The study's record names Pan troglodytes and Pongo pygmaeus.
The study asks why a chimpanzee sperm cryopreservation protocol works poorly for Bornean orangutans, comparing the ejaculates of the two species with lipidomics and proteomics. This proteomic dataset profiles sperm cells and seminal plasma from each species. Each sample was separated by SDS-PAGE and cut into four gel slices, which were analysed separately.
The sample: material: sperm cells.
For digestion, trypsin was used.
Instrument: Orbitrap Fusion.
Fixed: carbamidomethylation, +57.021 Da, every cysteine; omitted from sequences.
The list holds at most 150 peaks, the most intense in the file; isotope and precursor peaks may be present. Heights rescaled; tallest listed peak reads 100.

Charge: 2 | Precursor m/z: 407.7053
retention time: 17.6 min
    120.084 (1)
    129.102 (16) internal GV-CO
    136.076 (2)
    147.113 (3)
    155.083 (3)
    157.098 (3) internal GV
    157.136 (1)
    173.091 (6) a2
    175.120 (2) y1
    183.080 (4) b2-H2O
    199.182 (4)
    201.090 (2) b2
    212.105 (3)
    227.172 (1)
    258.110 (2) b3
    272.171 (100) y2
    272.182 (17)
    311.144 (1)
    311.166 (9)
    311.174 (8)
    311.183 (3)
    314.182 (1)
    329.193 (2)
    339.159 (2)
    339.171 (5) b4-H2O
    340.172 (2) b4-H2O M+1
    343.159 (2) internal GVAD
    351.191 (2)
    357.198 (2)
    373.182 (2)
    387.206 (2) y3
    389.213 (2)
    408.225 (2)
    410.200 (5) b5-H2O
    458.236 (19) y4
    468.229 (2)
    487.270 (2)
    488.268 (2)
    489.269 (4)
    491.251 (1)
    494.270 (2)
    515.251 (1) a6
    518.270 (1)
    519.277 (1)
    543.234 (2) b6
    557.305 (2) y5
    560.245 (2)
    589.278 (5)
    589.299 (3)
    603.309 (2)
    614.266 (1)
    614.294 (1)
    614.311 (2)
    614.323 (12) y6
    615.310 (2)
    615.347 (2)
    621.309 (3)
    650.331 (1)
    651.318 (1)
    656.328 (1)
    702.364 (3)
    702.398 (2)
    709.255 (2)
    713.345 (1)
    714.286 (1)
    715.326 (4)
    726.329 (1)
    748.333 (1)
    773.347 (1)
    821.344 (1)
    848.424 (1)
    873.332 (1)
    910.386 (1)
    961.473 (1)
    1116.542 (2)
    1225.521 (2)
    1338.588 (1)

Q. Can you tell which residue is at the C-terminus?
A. Residue: arginine (R).

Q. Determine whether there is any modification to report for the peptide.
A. No modification to report.

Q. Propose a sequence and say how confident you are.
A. EAGVADPR (prob. 0.99)